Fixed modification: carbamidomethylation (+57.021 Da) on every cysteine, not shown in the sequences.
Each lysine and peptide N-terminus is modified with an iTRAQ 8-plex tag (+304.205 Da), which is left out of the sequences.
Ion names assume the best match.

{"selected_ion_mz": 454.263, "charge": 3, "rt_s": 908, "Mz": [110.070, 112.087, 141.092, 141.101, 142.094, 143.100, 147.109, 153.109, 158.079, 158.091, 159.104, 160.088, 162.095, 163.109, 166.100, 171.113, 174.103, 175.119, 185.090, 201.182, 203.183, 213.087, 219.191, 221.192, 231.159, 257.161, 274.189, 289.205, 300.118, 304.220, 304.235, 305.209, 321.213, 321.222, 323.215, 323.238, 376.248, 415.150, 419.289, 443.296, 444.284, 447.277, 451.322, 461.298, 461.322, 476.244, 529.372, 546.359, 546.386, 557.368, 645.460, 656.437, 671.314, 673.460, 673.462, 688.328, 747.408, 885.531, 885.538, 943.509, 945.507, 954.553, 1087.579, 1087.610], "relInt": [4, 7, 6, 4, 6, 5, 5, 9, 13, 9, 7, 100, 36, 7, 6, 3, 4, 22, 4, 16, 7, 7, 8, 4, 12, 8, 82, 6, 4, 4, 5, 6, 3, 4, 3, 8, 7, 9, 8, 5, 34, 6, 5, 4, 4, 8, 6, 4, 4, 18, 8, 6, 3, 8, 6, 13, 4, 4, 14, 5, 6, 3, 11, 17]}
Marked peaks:
imm. R-17	112.09
y1-17	158.09
y1	175.12
b1^2	231.16
y2-17	257.16
y2	274.19
internal-PDS	300.12
b1	461.32
y4	476.24
b2-17	557.37
a3	645.46
b3-17	656.44
b3	673.46
y6	688.33
b5	885.54
b6-18	954.55
b7	1087.61
Possible peptides:
  RLVPDSDVR 98%
Modifications: only the fixed ones; Intensity explained: 36%; Bonds covered: 5 of 8; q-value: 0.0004; From protein: Hexokinase-1 (Hk1, P17710); Neutral mass: 1359.767 Da

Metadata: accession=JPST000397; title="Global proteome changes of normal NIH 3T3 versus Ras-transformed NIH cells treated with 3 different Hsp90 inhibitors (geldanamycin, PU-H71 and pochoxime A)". The sample originates from Mus musculus. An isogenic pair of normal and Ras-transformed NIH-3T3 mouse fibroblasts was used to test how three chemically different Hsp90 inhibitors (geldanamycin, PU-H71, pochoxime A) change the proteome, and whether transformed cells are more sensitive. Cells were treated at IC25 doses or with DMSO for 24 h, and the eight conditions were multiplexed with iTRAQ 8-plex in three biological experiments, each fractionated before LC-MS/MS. Cell pellets after 24 h inhibitor or DMSO treatment; tryptic digestion, iTRAQ 8-plex labelling, peptide fractionation, LC-MS/MS on TripleTOF 5600, quantification with ProteinPilot. Proteins were cut into peptides with trypsin. These spectra were measured on TripleTOF 5600.